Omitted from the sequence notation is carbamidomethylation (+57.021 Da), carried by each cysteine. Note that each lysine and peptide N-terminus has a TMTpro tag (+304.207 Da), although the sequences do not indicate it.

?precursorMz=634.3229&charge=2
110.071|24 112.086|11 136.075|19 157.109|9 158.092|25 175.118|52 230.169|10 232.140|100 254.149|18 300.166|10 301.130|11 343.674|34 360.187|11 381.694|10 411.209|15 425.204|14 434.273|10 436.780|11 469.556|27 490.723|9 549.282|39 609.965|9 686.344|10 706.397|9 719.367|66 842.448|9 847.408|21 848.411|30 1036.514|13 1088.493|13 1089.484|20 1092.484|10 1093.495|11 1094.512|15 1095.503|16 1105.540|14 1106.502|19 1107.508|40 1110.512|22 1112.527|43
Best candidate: EDHYMLR 0.90
Molecular formula: C49[13C]7H87N13[15N]2O16S
Calculated monoisotopic mass: 1266.6351 Da
Mass error: -3.1 ppm
Share of listed intensity explained: 34%
Bonds covered: 5 of 6
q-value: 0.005
Organism: Homo sapiens
Neutral mass: 1266.631 Da
Interpreted peaks:
110.071|24[imm(H)] 112.086|11[imm(R-17)] 136.075|19[imm(Y)] 157.109|9[y1-18] 158.092|25[y1-17] 175.118|52[y1] 230.169|10[none] 232.140|100[none] 254.149|18[none] 300.166|10[none] 301.130|11[none] 343.674|34[none] 360.187|11[y5^2] 381.694|10[none] 411.209|15[none] 425.204|14[b4^2] 434.273|10[none] 436.780|11[none] 469.556|27[none] 490.723|9[b5^2] 549.282|39[b2] 609.965|9[none] 686.344|10[b3] 706.397|9[none] 719.367|66[y5] 842.448|9[none] 847.408|21[none] 848.411|30[none] 1036.514|13[none] 1088.493|13[none] 1089.484|20[none] 1092.484|10[none] 1093.495|11[none] 1094.512|15[none] 1095.503|16[none] 1105.540|14[none] 1106.502|19[none] 1107.508|40[none] 1110.512|22[none] 1112.527|43[none]

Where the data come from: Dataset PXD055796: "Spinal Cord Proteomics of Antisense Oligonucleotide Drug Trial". The material is from Homo sapiens. Sample details: run type: fraction series; material: spinal cord tissue; extract: high-pH reversed-phase peptide fraction; fraction: 49. The enzyme used for digestion was trypsin. How were the spectra acquired? On Orbitrap Astral, using HCD.